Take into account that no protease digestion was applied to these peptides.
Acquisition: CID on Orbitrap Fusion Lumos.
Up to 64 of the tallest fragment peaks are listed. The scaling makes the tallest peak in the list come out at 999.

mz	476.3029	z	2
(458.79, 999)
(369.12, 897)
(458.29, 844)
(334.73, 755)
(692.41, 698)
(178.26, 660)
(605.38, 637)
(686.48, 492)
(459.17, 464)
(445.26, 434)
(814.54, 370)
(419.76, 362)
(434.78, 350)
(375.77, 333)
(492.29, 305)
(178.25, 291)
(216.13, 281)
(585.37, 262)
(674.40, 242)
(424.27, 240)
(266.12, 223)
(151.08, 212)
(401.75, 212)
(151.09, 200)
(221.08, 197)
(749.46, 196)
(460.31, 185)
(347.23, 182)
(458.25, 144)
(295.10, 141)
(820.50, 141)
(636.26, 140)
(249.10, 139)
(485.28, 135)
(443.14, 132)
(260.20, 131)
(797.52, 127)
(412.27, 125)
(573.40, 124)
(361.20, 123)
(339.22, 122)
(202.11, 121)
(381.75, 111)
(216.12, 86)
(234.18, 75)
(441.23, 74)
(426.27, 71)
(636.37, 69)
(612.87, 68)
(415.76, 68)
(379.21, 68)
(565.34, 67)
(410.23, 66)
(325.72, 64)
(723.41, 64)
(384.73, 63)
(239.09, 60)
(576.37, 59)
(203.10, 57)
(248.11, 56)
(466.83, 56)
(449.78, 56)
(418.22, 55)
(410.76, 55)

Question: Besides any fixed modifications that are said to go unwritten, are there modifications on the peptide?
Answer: Modifications to report: none.

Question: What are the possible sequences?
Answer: HQLILSKL
Confidence: 99%

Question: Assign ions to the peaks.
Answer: b2-H2O 248.11, b2-NH3 249.10, y2 260.20, b2 266.12, y3 347.23, b3-H2O 361.20, b3 379.21, b7-H2O^2+ 401.75, b7^2+ 410.76, y4 460.31, b4 492.29, y5 573.40, b5 605.38, b6-H2O 674.40, y6 686.48, b6 692.41, y7-NH3 797.52, y7 814.54, b7 820.50

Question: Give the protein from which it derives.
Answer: Stromal membrane-associated protein 1 (SMAP1, Q8IYB5), residues 17 to 24.

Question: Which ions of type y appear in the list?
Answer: y2, y3, y4, y5, y6 and y7.